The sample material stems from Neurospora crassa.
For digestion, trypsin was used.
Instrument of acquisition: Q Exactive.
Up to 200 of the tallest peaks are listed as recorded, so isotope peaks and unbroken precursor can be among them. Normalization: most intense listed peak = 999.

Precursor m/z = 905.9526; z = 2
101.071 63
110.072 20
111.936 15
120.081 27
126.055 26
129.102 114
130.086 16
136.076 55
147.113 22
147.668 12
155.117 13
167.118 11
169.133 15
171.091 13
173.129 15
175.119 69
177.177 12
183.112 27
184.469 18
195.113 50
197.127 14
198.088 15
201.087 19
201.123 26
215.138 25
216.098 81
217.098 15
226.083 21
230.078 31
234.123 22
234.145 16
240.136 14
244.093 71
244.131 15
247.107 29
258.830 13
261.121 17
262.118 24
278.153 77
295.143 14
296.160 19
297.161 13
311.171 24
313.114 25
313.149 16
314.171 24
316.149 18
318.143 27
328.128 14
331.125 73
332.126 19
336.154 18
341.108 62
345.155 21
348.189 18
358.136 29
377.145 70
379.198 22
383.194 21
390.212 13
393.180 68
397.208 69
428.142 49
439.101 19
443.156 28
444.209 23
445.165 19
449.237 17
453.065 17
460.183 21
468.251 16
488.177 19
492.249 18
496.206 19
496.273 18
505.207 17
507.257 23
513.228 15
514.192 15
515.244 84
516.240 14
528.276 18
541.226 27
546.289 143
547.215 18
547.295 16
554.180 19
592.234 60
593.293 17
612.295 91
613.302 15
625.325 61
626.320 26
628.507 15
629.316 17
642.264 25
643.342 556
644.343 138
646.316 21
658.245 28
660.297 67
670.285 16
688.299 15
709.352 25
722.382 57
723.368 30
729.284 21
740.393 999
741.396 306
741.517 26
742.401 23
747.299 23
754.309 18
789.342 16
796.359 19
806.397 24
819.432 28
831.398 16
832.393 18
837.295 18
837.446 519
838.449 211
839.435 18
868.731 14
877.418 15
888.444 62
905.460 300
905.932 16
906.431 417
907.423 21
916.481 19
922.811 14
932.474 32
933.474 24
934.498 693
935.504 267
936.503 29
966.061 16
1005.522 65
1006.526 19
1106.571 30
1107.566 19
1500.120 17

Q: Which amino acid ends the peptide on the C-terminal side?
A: K (lysine).

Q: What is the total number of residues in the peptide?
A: It contains 17 residues.

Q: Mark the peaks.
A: 101.071 is imm Q, 120.081 is imm F, 129.102 is y1-H2O, 130.086 is y1-NH3, 147.113 is y1, 167.118 is PP-CO internal, 173.129 is a2, 183.112 is b2-H2O, 195.113 is PP internal, 198.088 is SQ-H2O internal, 201.123 is b2, 216.098 is SQ internal, 230.078 is DN internal, 234.123 is NF-CO internal, 234.145 is y2, 244.093 is QD internal, 262.118 is NF internal, 296.160 is PPT internal, 311.171 is b3-H2O, 313.114 is SQD-H2O internal, 313.149 is PTN internal, 331.125 is SQD internal, 332.126 is SQD internal iso1, 348.189 is y3, 358.136 is QDN internal, 377.145 is DNF internal, 444.209 is b4, 445.165 is SQDN internal, 449.237 is y4, 505.207 is QDNF internal, 507.257 is PPPTN internal, 528.276 is y5-H2O, 541.226 is b5-NH3, 546.289 is y5, 547.295 is y5 iso1, 625.325 is y6-H2O, 626.320 is y6-NH3, 643.342 is y6, 644.343 is y6 iso1, 688.299 is b6-NH3, 722.382 is y7-H2O, 723.368 is y7-NH3, 740.393 is y7, 741.396 is y7 iso1, 742.401 is y7 iso2, 789.342 is b7-NH3, 819.432 is y8-H2O, 837.446 is y8, 838.449 is y8 iso1, 916.481 is y9-H2O, 934.498 is y9, 935.504 is y9 iso1, 936.503 is y9 iso2

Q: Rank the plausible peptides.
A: LSQDNFTAPPPPPTNSK - 99%

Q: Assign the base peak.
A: The peak at m/z 740.393 belongs to y7, i.e. the last 7 residues (PPPTNSK), charge 1+.

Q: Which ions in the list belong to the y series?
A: y1, y2, y3, y4, y5, y6, y7, y8 and y9.

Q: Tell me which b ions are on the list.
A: b2 and b4.

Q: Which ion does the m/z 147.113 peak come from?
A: At m/z 147.113: y1, corresponding to the last residue (K), charge 1+.